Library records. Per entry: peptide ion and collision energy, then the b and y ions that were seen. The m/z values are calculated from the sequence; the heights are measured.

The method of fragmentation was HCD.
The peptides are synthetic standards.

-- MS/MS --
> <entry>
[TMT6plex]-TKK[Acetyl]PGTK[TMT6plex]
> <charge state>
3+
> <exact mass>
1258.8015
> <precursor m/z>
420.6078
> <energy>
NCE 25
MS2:
(315.21,77) (b3++)
(316.20,66) (y4++)
(363.74,2) (b4++)
(376.28,10) (y1)
(392.25,5) (b5++)
(401.26,13) (y5++)
(442.77,2) (b6++)
(459.31,62) (b2)
(477.32,16) (y2)
(534.34,20) (y3)
(629.42,40) (b3)
(631.40,100) (y4)

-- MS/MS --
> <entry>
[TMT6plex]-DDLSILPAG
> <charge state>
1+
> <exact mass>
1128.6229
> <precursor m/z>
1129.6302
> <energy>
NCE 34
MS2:
(244.13,8) (y3)
(345.20,8) (b1)
(357.21,2) (y4)
(460.22,44) (b2)
(573.31,24) (b3)
(660.34,100) (b4)
(773.42,71) (b5)
(886.51,45) (b6)
(983.56,1) (b7)
(1054.60,1) (b8)

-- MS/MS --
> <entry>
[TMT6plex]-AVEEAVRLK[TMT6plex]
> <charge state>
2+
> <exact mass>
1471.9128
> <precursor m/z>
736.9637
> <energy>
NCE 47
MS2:
(301.21,100) (b1)
(376.28,52) (y1)
(400.28,41) (b2)
(408.29,4) (y5++)
(472.81,5) (y6++)
(489.36,34) (y2)
(492.79,4) (b7++)
(529.32,37) (b3)
(645.46,7) (y3)
(658.36,47) (b4)
(729.40,41) (b5)
(744.53,5) (y4)
(815.57,13) (y5)
(828.47,15) (b6)
(944.61,10) (y6)
(984.57,2) (b7)
(1073.65,6) (y7)
(1097.65,2) (b8)
(1172.72,5) (y8)

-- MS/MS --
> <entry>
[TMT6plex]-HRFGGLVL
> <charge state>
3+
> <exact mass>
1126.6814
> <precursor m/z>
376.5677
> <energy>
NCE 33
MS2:
(132.10,55) (y1)
(231.17,4) (y2)
(262.17,2) (b2++)
(335.70,1) (b3++)
(364.21,3) (b4++)
(367.23,2) (b1)
(392.72,88) (b5++)
(449.27,100) (b6++)
(498.80,14) (b7++)
(784.44,12) (b5)
(897.53,19) (b6)

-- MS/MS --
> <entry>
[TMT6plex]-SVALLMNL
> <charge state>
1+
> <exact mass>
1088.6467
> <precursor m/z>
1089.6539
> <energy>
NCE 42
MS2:
(246.14,1) (y2)
(317.20,54) (b1)
(416.27,63) (b2)
(487.31,100) (b3)
(600.39,36) (b4)
(713.48,8) (b5)

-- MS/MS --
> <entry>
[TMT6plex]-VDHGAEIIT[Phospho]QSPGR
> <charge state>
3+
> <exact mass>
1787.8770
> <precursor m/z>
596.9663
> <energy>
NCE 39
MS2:
(175.12,17) (y1)
(232.14,1) (y2)
(291.17,47) (b3++)
(319.68,84) (b4++)
(329.19,16) (y3)
(329.24,3) (b1)
(355.20,54) (b5++)
(416.23,16) (y4)
(419.72,100) (b6++)
(444.27,38) (b2)
(476.26,9) (b7++)
(544.28,13) (y5)
(581.32,12) (b3)
(638.35,8) (b4)
(709.38,7) (b5)
(838.43,15) (b6)
(951.51,4) (b7)

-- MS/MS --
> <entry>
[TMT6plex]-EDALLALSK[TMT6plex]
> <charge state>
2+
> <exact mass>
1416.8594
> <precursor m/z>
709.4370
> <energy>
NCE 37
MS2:
(359.21,26) (b1)
(376.28,31) (y1)
(463.31,52) (y2)
(474.24,100) (b2)
(545.28,61) (b3)
(576.39,40) (y3)
(647.43,55) (y4)
(658.36,81) (b4)
(760.51,41) (y5)
(771.45,65) (b5)
(842.48,64) (b6)
(873.60,17) (y6)
(944.63,28) (y7)
(955.57,27) (b7)
(1042.60,9) (b8)
(1059.66,14) (y8)

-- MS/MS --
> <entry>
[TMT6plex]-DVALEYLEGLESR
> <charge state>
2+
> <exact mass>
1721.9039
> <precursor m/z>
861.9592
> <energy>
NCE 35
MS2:
(175.12,34) (y1)
(262.15,89) (y2)
(345.20,100) (b1)
(391.19,6) (y3)
(444.27,48) (b2)
(504.28,3) (y4)
(515.30,53) (b3)
(561.30,49) (y5)
(628.39,28) (b4)
(690.34,7) (y6)
(757.43,47) (b5)
(803.43,7) (y7)
(920.49,26) (b6)
(966.49,18) (y8)
(1033.58,10) (b7)
(1095.53,11) (y9)
(1162.62,10) (b8)
(1208.62,10) (y10)
(1219.64,8) (b9)
(1279.65,15) (y11)
(1332.72,2) (b10)
(1378.72,12) (y12)
(1461.77,3) (b11)
(1548.80,2) (b12)

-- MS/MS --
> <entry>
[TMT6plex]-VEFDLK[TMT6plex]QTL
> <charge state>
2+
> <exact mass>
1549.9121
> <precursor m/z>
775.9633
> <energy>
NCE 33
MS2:
(132.10,2) (y1)
(233.15,2) (y2)
(329.24,59) (b1)
(361.21,2) (y3)
(458.28,47) (b2)
(595.86,54) (b6++)
(605.35,14) (b3)
(659.89,77) (b7++)
(710.42,65) (b8++)
(718.47,19) (y4)
(720.38,100) (b4)
(831.55,73) (y5)
(833.46,13) (b5)
(946.58,13) (y6)
(1093.65,22) (y7)
(1190.72,2) (b6)
(1222.69,35) (y8)

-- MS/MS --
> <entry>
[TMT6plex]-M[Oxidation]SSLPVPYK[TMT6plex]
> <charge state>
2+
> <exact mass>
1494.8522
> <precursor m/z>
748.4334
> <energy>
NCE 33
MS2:
(376.28,33) (y1)
(377.21,14) (b1)
(464.24,5) (b2)
(539.34,3) (y2)
(551.27,14) (b3)
(636.39,100) (y3)
(664.35,25) (b4)
(735.46,4) (y4)
(761.41,2) (b5)
(832.51,41) (y5)
(860.47,11) (b6)
(945.60,4) (y6)
(1032.63,4) (y7)
(1119.66,5) (y8)

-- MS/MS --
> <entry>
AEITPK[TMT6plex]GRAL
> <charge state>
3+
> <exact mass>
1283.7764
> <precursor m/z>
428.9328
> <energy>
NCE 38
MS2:
(132.10,3) (y1)
(201.09,35) (b2)
(203.14,2) (y2)
(314.17,2) (b3)
(359.24,1) (y3)
(387.26,12) (y5++)
(415.22,2) (b4)
(416.26,7) (y4)
(435.79,100) (y6++)
(486.31,62) (y7++)
(541.83,1) (b8++)
(542.86,50) (y8++)
(607.38,7) (y9++)
(870.57,7) (y6)